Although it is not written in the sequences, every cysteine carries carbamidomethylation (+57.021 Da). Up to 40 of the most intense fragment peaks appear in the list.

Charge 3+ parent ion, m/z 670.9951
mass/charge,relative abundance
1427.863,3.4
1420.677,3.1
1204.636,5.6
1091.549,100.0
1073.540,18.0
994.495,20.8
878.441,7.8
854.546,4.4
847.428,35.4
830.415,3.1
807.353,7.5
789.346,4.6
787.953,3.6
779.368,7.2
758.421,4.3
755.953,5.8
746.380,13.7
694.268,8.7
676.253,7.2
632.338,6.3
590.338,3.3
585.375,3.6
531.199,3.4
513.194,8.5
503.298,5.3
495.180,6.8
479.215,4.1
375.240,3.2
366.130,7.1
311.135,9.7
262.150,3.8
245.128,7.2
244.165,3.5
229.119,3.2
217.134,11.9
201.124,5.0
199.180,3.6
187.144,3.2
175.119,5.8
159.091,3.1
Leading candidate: EAQSDYILPFTNEQLSR - confident
Mods: none
Precursor error: -3.0 ppm
Matched intensity: 76%
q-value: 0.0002
Protein: Dolichyl-diphosphooligosaccharide--protein glycosyltransferase subunit 1 (SMACR_05819, A0A8S8ZKJ2)
Location: 82-98
Organism: Sordaria macrospora
Measured neutral mass: 2009.963 Da
Residues whose order the peaks leave open: E1-Y6
What each peak is: 175.119 = y1 | 201.124 = internal LS | 245.128 = y2-NH3 | 262.150 = y2 | 311.135 = b3-H2O | 366.130 = internal SDY | 375.240 = y3 | 479.215 = internal SDYI | 503.298 = y4 | 513.194 = b5-H2O | 632.338 = y5 | 676.253 = b6-H2O | 694.268 = b6 | 746.380 = y6 | 789.346 = b7-H2O | 807.353 = b7 | 847.428 = y7 | 994.495 = y8 | 1073.540 = y9-H2O | 1091.549 = y9 | 1204.636 = y10

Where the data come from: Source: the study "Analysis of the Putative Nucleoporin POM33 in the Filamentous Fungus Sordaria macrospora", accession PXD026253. The biological material was derived from Sordaria macrospora. The study asks which proteins interact with the putative nucleoporin POM33 in Sordaria macrospora, and whether it anchors the STRIPAK complex. TagRFP-T pulldowns from a POM33-TagRFP-T complemented deletion strain were compared with a free TagRFP-T control strain, with three biological replicates in two independent experiments, followed by label-free quantification. Experimental condition: material: mycelium; medium: biomalt maize medium (BMM), liquid; time: 3 days growth; extract: anti-TagRFP-T pulldown, in-gel tryptic digest. The proteins had been digested by trypsin. Analysis was carried out on Q Exactive HF. Peaks come from MaxQuant's processed lists, in which most multiply charged fragments are given as 1+.